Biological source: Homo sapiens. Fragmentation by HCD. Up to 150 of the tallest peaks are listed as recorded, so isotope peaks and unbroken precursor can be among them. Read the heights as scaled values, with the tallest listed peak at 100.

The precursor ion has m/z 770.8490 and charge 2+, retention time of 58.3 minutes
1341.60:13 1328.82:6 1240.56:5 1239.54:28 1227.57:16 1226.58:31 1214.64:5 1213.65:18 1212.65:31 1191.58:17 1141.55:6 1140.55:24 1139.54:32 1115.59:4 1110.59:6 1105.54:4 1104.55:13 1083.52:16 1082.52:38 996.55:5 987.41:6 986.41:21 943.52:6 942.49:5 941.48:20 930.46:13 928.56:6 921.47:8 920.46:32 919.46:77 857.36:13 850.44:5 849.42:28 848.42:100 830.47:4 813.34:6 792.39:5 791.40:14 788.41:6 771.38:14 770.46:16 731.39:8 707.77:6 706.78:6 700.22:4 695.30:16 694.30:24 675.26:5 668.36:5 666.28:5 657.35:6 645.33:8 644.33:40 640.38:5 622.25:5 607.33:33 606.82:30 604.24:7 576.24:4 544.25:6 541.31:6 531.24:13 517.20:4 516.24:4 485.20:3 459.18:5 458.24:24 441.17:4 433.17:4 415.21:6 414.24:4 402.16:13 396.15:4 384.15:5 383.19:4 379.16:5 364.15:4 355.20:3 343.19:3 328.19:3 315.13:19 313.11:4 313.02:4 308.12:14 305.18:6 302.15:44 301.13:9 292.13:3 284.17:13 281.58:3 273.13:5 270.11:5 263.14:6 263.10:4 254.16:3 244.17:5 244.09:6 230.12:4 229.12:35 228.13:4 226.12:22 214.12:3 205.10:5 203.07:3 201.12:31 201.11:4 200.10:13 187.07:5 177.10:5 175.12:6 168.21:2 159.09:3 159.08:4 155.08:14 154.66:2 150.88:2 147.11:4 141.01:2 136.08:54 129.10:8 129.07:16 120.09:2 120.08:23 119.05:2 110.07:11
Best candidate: AGADSGYAGFWRPW
Probability: 99%
Other contenders: nothing close
PTMs: none
Theoretical neutral mass: 1539.6895 Da
Intensity explained: 53%
From protein: Protein ripply2 (RIPPLY2, Q5TAB7)
Residues: 27-40
Precursor neutral mass: 1539.683 Da
Stretches of unproven order: A1-G2
What each peak is: 848.42 = y6 | 919.46 = y7 | 136.08 = immonium Y | 302.15 = y2 | 644.33 = y4 | 1082.52 = y8 | 920.46 = y7 isotope | 1139.54 = y9 | 1226.58 = y10 | 1239.54 = b12 | 849.42 = y6 isotope | 1140.55 = y9 isotope | 458.24 = y3 | 120.08 = immonium F | 315.13 = b4 | 129.07 = b2 | 1227.57 = y10 isotope | 1083.52 = y8 isotope | 308.12 = internal-SGY | 791.40 = y5 | 1341.60 = y11 | 402.16 = b5 | 200.10 = b3 | 645.33 = y4 isotope | 604.24 = b7-H2O | 1141.55 = y9 2nd isotope | 244.09 = internal-GAD | 1240.56 = b12 isotope | 459.18 = b6 | 384.15 = b5-H2O | 205.10 = y1 | 675.26 = b8-H2O | 187.07 = internal-AD | 622.25 = b7 | 441.17 = b6-H2O | 159.08 = internal-AD-CO | 201.11 = b3 isotope | 292.13 = internal-GYA | 343.19 = internal-WR | 203.07 = internal-DS | 159.09 = immonium W